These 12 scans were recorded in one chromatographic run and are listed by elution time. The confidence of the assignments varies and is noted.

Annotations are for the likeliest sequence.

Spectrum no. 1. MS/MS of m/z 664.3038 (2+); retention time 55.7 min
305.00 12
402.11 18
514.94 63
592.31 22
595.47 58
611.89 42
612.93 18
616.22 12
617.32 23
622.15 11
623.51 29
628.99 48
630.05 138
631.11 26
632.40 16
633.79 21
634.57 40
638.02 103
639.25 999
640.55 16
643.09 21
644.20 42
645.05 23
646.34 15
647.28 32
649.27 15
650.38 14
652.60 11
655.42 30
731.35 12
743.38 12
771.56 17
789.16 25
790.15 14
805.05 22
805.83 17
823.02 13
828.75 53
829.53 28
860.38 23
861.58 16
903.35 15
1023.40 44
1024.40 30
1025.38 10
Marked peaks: y_7 (860.38), y_8 (1023.40), y_9++ (592.31), prec-H2O++ (655.42), y_7 isotope (861.58), y_8 isotope (1024.40)
Ranking:
1) (cam)-SC(cam)YEDGWLIK (35%)

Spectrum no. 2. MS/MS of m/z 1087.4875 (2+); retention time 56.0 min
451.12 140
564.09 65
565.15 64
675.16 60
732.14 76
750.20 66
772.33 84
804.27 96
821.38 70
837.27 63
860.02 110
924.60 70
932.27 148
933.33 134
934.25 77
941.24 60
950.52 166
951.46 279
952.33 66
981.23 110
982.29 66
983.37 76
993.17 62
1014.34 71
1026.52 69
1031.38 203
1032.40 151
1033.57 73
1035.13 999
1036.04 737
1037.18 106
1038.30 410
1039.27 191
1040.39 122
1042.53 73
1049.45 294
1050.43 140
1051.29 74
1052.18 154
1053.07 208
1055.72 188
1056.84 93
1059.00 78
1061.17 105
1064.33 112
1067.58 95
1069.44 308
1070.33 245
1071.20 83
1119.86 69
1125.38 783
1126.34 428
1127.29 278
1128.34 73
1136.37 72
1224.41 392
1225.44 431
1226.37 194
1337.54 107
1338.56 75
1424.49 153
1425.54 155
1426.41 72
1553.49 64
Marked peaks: -
Ranking: no confident match

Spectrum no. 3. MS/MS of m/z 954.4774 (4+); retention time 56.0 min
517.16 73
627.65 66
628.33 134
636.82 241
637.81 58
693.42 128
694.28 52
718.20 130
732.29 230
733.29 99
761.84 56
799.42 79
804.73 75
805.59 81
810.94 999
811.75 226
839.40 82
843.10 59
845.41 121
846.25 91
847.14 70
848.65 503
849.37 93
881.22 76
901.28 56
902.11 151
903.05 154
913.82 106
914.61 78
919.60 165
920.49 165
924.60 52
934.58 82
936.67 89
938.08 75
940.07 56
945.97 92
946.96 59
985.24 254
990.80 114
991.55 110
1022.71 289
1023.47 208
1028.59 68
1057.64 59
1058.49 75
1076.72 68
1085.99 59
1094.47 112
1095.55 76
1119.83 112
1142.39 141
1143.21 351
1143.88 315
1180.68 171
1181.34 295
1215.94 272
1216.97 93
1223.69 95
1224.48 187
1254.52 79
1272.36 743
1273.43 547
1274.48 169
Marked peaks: -
Ranking: unknown

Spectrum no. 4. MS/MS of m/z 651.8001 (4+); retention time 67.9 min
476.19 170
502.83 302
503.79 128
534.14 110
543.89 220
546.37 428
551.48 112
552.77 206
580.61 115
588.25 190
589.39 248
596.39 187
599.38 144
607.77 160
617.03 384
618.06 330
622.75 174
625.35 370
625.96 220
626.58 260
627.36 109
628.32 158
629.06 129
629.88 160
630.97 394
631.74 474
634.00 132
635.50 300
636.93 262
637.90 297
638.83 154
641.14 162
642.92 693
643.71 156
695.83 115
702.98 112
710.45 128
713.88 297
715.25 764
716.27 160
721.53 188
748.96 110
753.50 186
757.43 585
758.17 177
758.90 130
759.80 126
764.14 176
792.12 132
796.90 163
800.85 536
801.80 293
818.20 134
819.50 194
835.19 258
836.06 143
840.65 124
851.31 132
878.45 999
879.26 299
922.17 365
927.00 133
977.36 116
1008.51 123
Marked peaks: y_4 (476.19), y_5 (589.39), y_7 (878.45), y_12++ (713.88), y_13++ (757.43), y_14++ (800.85), b_8++ (502.83), b_9++ (546.37), b_12++ (695.83), b_17++ (1008.51), y_7 isotope (879.26)
Ranking:
1) (cam)-KEPGAYDWSSIVQHAC(cam)ELEGDR (50%)
2) KE(cam)PGAYDWSSIVQHAC(cam)ELEGDR (5%)
3) KEPGAYD(cam)WSSIVQHAC(cam)ELEGDR (5%)
The site of the modification is ambiguous.

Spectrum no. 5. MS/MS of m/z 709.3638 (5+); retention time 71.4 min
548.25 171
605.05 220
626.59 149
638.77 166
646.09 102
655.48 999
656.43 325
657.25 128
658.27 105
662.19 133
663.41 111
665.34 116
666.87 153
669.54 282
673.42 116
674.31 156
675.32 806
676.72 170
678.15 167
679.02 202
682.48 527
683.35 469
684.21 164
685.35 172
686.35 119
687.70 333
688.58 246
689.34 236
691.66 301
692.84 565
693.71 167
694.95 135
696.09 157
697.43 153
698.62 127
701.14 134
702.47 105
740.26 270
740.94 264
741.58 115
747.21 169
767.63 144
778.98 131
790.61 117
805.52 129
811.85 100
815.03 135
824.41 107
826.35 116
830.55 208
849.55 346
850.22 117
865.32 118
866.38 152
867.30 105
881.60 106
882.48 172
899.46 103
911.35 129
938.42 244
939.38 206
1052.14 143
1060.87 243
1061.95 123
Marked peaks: y_11++ (655.48)
Ranking:
1) FAHTNIESLVKEYDDN(deam)GEGITIFRPLHLANK (70%)
2) FAHTNIESLVKEYDDNGEGITIFRPLHLAN(deam)K (5%)
3) FAHTN(deam)IESLVKEYDDNGEGITIFRPLHLANK (5%)
The site of the modification is ambiguous.

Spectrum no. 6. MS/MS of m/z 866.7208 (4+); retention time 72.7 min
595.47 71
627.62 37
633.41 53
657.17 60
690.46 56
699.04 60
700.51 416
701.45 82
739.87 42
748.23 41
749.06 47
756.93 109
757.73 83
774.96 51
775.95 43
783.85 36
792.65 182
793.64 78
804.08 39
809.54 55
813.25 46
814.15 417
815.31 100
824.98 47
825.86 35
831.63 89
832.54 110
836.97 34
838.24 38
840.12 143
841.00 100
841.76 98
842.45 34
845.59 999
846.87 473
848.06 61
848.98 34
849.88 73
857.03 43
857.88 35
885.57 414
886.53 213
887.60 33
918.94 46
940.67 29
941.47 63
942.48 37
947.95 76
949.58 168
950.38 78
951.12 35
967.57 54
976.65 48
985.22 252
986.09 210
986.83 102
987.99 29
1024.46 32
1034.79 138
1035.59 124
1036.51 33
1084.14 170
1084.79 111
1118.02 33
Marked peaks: y_13++ (700.51), y_14++ (756.93), y_15++ (792.65), y_17++ (885.57), y_18++ (949.58), y_19++ (985.22), y_20++ (1034.79), y_31+++ (1084.14)
Ranking:
1) LTFFNSTLNTSGLVAQGEALPIPGAH(cam)RPGLVTK (60%)

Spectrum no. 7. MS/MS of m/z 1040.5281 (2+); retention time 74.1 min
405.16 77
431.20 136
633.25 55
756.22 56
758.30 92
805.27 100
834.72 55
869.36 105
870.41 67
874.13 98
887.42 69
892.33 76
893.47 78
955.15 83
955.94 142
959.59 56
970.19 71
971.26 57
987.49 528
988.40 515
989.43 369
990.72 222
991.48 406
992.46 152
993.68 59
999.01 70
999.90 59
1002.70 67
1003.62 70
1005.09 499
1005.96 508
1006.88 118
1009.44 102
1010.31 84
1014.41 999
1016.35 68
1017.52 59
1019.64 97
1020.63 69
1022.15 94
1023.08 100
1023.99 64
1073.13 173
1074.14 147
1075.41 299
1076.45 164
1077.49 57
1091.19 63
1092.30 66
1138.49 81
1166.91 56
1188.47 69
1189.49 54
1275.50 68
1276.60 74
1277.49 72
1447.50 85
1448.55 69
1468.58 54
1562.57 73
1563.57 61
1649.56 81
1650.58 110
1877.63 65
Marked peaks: y_4 (431.20), y_7 (758.30), y_8 (887.42), y_9 (988.40), y_10 (1075.41), y_11 (1188.47), y_12 (1275.50), y_14 (1447.50), y_15 (1562.57), y_17++ (874.13), b_3 (405.16), b_5 (633.25), b_7 (805.27), b_8 (892.33), b_10 (1092.30), b_15 (1649.56), y_8-H2O (869.36), b_9-H2O (987.49), y_9 isotope (989.43), y_10 isotope (1076.45), y_11 isotope (1189.49), y_14 isotope (1448.55), y_15 isotope (1563.57)
Ranking:
1) (cam)-YIALDGDSLSTEDLVNLGK (70%)

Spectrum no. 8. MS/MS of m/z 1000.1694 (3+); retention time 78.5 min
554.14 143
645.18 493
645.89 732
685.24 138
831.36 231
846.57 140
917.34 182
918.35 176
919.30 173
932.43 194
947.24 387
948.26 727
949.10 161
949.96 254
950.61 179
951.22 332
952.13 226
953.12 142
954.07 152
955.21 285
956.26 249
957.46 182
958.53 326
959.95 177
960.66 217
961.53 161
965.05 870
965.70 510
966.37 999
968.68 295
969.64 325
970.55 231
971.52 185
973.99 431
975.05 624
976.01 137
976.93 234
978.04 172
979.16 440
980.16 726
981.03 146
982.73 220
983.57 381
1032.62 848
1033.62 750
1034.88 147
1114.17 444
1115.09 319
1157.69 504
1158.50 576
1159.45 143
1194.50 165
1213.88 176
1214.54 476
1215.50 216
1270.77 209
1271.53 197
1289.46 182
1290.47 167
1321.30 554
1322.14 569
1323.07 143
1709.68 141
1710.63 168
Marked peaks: y_7 (831.36), y_8 (932.43), y_11 (1289.46), y_20++ (1114.17), y_21++ (1157.69), y_22++ (1214.54), y_23++ (1270.77), y_24++ (1321.30), b_5 (685.24), b_15 (1709.68), b_4-H2O (554.14), b_7-H2O (917.34), b_15-H2O++ (846.57), y_19++ or b_8 (1032.62), y_11 isotope (1290.47), b_15 isotope (1710.63)
Ranking:
1) (cam)-NWTLLSYPGAGHLIEPPYTPLC(cam)QASR (30%)

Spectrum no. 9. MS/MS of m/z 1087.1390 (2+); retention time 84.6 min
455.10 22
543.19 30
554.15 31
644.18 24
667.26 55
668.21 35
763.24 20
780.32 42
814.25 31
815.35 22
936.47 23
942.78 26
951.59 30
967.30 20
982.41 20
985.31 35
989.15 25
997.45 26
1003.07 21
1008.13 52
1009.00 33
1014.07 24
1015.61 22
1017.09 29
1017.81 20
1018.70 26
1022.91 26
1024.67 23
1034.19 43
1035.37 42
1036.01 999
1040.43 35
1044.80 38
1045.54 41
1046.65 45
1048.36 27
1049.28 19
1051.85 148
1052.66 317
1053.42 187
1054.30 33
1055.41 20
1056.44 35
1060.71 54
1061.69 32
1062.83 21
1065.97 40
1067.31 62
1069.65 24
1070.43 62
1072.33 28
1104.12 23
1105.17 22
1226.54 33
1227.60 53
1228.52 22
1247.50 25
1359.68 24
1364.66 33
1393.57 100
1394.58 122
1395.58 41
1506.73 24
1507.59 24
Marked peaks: y_5 (543.19), y_6 (644.18), y_8 (814.25), y_15 (1393.57), y_16 (1506.73), b_4 (455.10), b_5 (554.15), b_6 (667.26), b_7 (780.32), b_14 (1359.68), y_10-NH3 (967.30), b_7-NH3 (763.24), y_16 isotope (1507.59)
Ranking:
1) (cam)-IGNLVLLPGAALGIGLTPEAAR (40%)

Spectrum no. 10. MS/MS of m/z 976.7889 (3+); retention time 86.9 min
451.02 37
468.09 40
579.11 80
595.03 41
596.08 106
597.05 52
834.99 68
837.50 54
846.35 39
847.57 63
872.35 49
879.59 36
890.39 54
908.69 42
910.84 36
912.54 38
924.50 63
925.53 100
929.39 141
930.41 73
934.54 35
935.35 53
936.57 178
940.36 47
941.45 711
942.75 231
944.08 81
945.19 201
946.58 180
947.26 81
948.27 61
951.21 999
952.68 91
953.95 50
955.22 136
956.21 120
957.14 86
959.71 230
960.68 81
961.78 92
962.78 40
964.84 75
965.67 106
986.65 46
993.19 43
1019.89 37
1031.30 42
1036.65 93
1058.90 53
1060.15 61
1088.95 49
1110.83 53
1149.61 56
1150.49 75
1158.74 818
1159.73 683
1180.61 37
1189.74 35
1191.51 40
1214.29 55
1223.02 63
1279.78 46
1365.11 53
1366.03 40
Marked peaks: -
Ranking: none found

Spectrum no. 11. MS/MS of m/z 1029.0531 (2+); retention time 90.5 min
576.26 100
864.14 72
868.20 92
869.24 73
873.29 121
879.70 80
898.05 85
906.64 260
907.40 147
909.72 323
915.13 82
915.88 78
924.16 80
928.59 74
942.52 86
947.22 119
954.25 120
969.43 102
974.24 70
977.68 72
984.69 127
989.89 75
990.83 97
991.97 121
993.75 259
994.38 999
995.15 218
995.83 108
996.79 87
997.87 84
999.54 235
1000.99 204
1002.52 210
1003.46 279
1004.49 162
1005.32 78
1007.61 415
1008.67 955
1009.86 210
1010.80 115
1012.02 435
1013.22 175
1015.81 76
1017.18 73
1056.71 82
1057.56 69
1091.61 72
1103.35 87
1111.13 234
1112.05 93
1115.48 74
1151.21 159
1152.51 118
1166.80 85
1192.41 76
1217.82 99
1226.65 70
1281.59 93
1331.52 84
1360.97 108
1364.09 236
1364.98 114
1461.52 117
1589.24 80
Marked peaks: -
Ranking: unidentified

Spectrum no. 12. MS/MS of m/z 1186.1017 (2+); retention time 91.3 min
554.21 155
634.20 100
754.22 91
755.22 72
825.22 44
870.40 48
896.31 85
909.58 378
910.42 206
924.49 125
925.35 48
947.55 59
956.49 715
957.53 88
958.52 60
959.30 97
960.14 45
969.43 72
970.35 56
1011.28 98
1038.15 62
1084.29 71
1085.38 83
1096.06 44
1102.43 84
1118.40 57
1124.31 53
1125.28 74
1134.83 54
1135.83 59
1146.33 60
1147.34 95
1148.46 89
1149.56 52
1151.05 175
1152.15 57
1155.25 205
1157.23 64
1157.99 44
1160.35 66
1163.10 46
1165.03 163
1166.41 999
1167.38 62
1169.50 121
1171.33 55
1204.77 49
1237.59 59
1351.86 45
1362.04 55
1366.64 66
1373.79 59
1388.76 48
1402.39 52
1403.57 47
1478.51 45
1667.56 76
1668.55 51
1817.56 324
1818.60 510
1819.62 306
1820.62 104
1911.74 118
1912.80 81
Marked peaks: -
Ranking: none found

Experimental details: Sample conditions: material: liver. The sample was digested using trypsin. Acquired with CID fragmentation. Low-resolution MS/MS; allow 0.5 m/z on fragment masses.